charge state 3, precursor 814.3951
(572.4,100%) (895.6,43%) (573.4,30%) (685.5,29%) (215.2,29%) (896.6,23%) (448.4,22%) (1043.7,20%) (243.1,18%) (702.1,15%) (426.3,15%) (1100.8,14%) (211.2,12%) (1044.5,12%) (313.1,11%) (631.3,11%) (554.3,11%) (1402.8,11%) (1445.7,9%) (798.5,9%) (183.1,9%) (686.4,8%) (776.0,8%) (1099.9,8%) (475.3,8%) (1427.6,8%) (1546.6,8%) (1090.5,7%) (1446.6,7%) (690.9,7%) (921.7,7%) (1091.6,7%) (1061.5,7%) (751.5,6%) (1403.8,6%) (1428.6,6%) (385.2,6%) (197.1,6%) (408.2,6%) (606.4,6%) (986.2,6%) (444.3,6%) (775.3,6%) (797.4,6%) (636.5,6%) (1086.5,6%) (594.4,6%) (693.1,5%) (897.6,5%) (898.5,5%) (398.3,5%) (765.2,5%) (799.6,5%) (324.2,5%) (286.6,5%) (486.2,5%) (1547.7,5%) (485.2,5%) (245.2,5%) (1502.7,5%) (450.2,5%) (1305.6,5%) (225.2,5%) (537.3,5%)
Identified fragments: 475.3 (y5), 572.4 (y6), 685.5 (y7), 798.5 (y8), 895.6 (y9), 448.4 (y9^2), 1305.6 (y13), 1402.8 (y14), 702.1 (y14^2), 921.7 (y17^2), 986.2 (y18^2), 1043.7 (y19^2), 243.1 (b2), 1445.7 (b12), 1546.6 (b13), 554.3 (y6-H2O), 225.2 (b2-H2O), 1427.6 (b12-H2O), 215.2 (a2), 573.4 (y6 isotope), 686.4 (y7 isotope), 799.6 (y8 isotope), 896.6 (y9 isotope), 1403.8 (y14 isotope), 1428.6 (b12-H2O isotope), 1446.6 (b12 isotope), 1547.7 (b13 isotope)
Peptide candidates:
1. ELLDEYEFPGDDTPIIPGSALK and a sodium ion in place of a proton (+21.982 Da), position not fixed by the fragments | 90%
Precursor neutral mass: 2440.163 Da

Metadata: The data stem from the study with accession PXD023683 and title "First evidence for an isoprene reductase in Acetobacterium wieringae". Recorded for this sample: organism: enrichment culture (Acetobacterium wieringae and Comamonas sp.); material: cells; medium: H2/bicarbonate minimal medium; treatment: no isoprene; time: 10 days. The proteins were cleaved with trypsin. Note that the data were acquired on Orbitrap Fusion Lumos with HCD fragmentation. Low-resolution MS/MS; allow 0.5 m/z on fragment masses.